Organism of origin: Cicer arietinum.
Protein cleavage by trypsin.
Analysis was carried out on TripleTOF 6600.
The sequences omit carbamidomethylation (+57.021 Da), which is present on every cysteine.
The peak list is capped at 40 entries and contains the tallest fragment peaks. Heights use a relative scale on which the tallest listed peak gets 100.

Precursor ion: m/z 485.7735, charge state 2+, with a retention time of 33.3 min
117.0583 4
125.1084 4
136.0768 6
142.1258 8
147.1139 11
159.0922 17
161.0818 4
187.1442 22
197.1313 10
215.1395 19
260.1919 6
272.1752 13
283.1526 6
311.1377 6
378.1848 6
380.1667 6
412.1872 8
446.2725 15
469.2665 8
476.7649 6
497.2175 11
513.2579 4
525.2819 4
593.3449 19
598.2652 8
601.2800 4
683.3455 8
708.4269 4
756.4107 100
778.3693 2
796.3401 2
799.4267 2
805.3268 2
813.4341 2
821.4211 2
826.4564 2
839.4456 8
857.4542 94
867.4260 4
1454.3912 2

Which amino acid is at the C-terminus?
That is lysine (K).

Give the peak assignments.
136.0768	Imm-Y
147.1139	y1
159.0922	Imm-W
187.1442	a2
197.1313	b2-H2O
215.1395	b2
260.1919	y2
311.1377	internal YF
412.1872	internal TYF
446.2725	y3
476.7649	p-H2O^2
497.2175	internal YFW
593.3449	y4
598.2652	internal TYFW
756.4107	y5
839.4456	y6-H2O
857.4542	y6

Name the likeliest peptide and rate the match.
- ITYFWIK	0.99

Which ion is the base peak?
The m/z 756.4107 peak is y5, meaning the last 5 residues (YFWIK), charge 1+.